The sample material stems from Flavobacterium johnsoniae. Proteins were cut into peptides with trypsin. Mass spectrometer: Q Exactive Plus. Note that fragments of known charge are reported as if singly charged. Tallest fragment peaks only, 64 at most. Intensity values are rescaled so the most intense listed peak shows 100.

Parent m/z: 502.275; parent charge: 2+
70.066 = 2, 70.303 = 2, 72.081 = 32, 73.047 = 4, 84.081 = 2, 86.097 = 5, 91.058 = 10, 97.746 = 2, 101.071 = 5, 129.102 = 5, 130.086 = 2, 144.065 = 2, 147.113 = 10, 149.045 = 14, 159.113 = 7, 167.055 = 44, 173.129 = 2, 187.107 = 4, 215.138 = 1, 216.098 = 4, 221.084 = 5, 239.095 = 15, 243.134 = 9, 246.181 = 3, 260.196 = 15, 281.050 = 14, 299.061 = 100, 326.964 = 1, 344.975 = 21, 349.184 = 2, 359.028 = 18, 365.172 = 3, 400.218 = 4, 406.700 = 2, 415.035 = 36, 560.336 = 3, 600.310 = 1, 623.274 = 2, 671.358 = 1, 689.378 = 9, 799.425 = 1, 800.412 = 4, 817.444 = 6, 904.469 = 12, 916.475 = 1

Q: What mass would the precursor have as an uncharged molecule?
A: It comes to 1002.535 Da, via (m/z − 1.00728) × 2.

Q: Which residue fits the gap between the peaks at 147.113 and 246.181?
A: With a residue mass of 99.068, valine (V) matches the gap of 99.068.

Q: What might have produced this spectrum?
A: VSQENTVVK (99%)

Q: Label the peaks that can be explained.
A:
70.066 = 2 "?", 70.303 = 2 "?", 72.081 = 32 "V immonium", 73.047 = 4 "?", 84.081 = 2 "K-NH3 immonium", 86.097 = 5 "?", 91.058 = 10 "?", 97.746 = 2 "?", 101.071 = 5 "Q immonium", 129.102 = 5 "y(1)-H2O+", 130.086 = 2 "y(1)-NH3+", 144.065 = 2 "?", 147.113 = 10 "y(1)+", 149.045 = 14 "?", 159.113 = 7 "a(2)+", 167.055 = 44 "?", 173.129 = 2 "?", 187.107 = 4 "b(2)+", 215.138 = 1 "y(4)-NH3++", 216.098 = 4 "?", 221.084 = 5 "?", 239.095 = 15 "?", 243.134 = 9 "?", 246.181 = 3 "y(2)+", 260.196 = 15 "?", 281.050 = 14 "?", 299.061 = 100 "?", 326.964 = 1 "?", 344.975 = 21 "?", 349.184 = 2 "?", 359.028 = 18 "?", 365.172 = 3 "?", 400.218 = 4 "y(7)-H2O++", 406.700 = 2 "?", 415.035 = 36 "?", 560.336 = 3 "y(5)+", 600.310 = 1 "?", 623.274 = 2 "?", 671.358 = 1 "?", 689.378 = 9 "y(6)+", 799.425 = 1 "y(7)-H2O+", 800.412 = 4 "y(7)-NH3+", 817.444 = 6 "y(7)+", 904.469 = 12 "y(8)+", 916.475 = 1 "?"

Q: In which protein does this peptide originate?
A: Lipoprotein (SAMN05444388_105190, A0A1M5P0G1), residues 21 to 29.

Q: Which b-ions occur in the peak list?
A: b2.